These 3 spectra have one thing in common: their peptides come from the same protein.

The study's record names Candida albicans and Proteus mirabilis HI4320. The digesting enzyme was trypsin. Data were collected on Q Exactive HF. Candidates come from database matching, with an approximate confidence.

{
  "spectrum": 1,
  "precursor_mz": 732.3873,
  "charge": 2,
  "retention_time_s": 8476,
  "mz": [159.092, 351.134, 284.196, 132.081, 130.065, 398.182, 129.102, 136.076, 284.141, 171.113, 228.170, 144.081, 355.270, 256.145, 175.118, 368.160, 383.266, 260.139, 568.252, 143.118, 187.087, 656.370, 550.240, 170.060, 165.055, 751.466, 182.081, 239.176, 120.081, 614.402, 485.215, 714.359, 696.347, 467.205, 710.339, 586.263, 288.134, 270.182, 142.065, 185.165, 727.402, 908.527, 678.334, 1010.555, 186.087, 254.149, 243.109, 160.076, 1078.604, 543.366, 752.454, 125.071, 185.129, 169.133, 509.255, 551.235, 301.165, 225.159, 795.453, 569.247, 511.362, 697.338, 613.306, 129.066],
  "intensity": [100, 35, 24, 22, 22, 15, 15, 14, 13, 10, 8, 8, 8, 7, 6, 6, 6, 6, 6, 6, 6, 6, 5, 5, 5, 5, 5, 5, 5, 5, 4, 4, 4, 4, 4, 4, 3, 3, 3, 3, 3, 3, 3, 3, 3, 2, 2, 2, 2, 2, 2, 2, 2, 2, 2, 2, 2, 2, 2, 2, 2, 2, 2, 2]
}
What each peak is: 182.081 = y1 | 368.160 = y2 | 171.113 = b2 | 284.196 = b3 | 383.266 = b4 | 511.362 = b5 | 908.527 = b8 | 1078.604 = b10-H2O | 143.118 = a2 | 355.270 = a4 | 270.182 = internal GIV | 398.182 = internal PWN | 485.215 = internal PWNS | 586.263 = internal PWNST | 136.076 = Y immonium | 159.092 = W immonium
Suggested sequence: LGIVKPWNSTWY
Assignment confidence: 99%

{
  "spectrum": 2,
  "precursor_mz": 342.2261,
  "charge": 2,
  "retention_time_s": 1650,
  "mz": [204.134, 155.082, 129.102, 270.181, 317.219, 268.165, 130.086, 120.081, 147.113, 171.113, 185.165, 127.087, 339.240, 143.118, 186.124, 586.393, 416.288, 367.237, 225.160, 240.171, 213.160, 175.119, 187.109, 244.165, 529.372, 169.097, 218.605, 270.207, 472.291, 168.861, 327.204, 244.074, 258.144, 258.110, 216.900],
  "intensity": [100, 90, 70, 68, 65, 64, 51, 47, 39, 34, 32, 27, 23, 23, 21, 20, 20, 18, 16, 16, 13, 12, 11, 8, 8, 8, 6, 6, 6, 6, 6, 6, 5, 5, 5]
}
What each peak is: 147.113 = y1 | 204.134 = y2 | 317.219 = y3 | 416.288 = y4 | 529.372 = y5 | 586.393 = y6 | 155.082 = b2 | 268.165 = b3 | 367.237 = b4 | 129.102 = y1-H2O | 130.086 = y1-NH3 | 186.124 = y2-H2O | 187.109 = y2-NH3 | 127.087 = a2 | 240.171 = a3 | 339.240 = a4 | 143.118 = internal GI-CO | 171.113 = internal GI | 185.165 = internal IV-CO | 213.160 = internal IV | 270.181 = internal GIV
Suggested sequence: PGIVIGK
Assignment confidence: 99%

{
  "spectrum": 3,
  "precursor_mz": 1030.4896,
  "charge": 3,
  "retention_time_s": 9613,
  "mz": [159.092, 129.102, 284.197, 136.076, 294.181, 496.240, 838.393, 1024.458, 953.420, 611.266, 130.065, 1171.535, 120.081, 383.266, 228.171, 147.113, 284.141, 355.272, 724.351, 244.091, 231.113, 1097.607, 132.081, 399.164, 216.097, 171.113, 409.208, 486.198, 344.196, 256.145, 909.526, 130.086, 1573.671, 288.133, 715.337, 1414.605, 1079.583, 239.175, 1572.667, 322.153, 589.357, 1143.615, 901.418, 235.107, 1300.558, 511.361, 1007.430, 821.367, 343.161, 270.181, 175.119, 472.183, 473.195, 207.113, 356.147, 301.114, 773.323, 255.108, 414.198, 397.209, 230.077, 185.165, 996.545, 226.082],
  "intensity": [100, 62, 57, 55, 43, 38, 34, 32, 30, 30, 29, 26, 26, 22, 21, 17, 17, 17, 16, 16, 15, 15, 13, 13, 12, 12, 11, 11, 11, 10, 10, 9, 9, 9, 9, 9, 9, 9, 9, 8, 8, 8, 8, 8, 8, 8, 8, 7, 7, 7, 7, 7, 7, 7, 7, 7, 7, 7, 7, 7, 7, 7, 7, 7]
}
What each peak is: 147.113 = y1 | 294.181 = y2 | 409.208 = y3 | 496.240 = y4 | 611.266 = y5 | 724.351 = y6 | 838.393 = y7 | 953.420 = y8 | 1024.458 = y9 | 1171.535 = y10 | 1300.558 = y11 | 1414.605 = y12 | 1572.667 = y14 | 171.113 = b2 | 284.197 = b3 | 383.266 = b4 | 511.361 = b5 | 909.526 = b8 | 996.545 = b9 | 1097.607 = b10 | 129.102 = y1-H2O | 130.086 = y1-NH3 | 821.367 = y7-NH3 | 1007.430 = y9-NH3 | 1079.583 = b10-H2O | 355.272 = a4 | 207.113 = internal YA-CO | 216.097 = internal TN | 226.082 = internal NE-H2O | 228.171 = internal VK | 230.077 = internal DN | 235.107 = internal YA | 244.091 = internal NE | 256.145 = internal PW-CO | 270.181 = internal GIV | 284.141 = internal PW | 288.133 = internal TW | 301.114 = internal ADN | 343.161 = internal DNL | 399.164 = internal PWN[Deamidated] | 414.198 = internal ADNL | 486.198 = internal PWN[Deamidated]S | 773.323 = internal PWN[Deamidated]STW | 120.081 = F immonium | 136.076 = Y immonium | 159.092 = W immonium | 1573.671 = y14 M+1
Suggested sequence: LGIVKPWN[Deamidated]STWYAGTNEFADNLDSDFK
Assignment confidence: 95%

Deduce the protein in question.
Small ribosomal subunit protein uS3 (rpsC, B4F1J0, Proteus mirabilis).

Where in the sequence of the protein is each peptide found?
LGIVKPWNSTWY (12-23), LGIVKPWNSTWYAGTNEFADNLDSDFK (12-38), PGIVIGK (73-79).

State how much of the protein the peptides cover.
34 of 233 residues (15%).